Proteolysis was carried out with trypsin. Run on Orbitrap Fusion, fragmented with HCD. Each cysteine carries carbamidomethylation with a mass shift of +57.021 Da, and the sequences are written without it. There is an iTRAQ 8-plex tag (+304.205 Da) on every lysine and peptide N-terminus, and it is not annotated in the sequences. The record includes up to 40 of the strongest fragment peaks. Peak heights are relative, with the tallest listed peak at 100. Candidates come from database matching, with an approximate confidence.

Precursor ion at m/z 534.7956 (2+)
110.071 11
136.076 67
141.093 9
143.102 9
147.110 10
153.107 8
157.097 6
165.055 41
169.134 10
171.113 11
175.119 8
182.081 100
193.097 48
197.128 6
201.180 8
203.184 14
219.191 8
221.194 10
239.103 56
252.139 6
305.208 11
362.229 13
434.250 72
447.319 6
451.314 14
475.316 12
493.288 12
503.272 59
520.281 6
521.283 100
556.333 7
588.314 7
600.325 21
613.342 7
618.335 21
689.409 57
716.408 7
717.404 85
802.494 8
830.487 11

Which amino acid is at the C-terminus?
Residue: tyrosine (Y).

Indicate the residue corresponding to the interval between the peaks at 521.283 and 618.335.
Between the peaks lies a gap of 97.052, matching proline (P), for which the residue mass is 97.053.

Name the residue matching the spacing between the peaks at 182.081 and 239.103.
The spacing of 57.022 matches glycine (G), whose residue mass is 57.021.

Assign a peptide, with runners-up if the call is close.
1) ESPVLGY, 0.99

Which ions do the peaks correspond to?
136.076 immonium Y
169.134 int PV-CO
171.113 int LG
182.081 y1
197.128 int PV
239.103 y2
434.250 b1
493.288 a2
503.272 b2-H2O
521.283 b2
600.325 b3-H2O
618.335 b3
689.409 a4
717.404 b4
802.494 a5
830.487 b5

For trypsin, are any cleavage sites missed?
No.

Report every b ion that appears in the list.
b1, b2, b3, b4 and b5.

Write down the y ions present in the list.
y1 and y2.